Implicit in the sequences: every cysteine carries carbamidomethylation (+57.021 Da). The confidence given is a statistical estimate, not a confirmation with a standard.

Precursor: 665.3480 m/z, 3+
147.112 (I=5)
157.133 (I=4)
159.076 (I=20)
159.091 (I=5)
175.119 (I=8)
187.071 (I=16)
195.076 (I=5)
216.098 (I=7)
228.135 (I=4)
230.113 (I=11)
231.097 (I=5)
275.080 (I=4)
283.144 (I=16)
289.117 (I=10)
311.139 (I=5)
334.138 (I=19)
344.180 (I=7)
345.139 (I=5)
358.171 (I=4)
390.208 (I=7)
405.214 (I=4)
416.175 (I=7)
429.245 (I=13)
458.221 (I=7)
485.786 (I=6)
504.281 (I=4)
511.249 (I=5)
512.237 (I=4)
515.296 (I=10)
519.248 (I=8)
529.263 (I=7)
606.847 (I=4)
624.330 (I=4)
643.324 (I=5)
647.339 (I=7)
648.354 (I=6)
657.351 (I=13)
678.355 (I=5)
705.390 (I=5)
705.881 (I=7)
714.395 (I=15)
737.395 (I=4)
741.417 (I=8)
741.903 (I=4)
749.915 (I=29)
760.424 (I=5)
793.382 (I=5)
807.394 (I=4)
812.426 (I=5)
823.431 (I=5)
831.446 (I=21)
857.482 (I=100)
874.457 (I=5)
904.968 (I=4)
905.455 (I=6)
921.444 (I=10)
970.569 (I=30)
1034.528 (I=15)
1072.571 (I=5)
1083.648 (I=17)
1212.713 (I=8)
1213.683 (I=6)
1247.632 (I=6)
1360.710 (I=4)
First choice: TQQYLLNVLNEYPKDR - probable, 90%
Mods: none; Calculated mass: 1993.0269 Da; Explained intensity: 14%; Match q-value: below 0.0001; Protein's organism: Bacillus atrophaeus; Precursor neutral mass: 1993.022 Da
Explained peaks:
y1 175.119
y4 515.296
y5 678.355
y6 807.394
y7 921.444
y8 1034.528
y10 1247.632
y10++ 624.330
y11 1360.710
y12++ 737.395
b2 230.113
b3 358.171
y14-NH3++ 874.457

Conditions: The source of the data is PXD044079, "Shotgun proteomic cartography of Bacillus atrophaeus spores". Species sampled: Bacillus atrophaeus ATCC 9372. Experimental condition: strain: ATCC 9372; material: spores; extract: SDS-PAGE single band, trypsin digest. Proteolysis was carried out with trypsin. The instrument used was Q Exactive HF.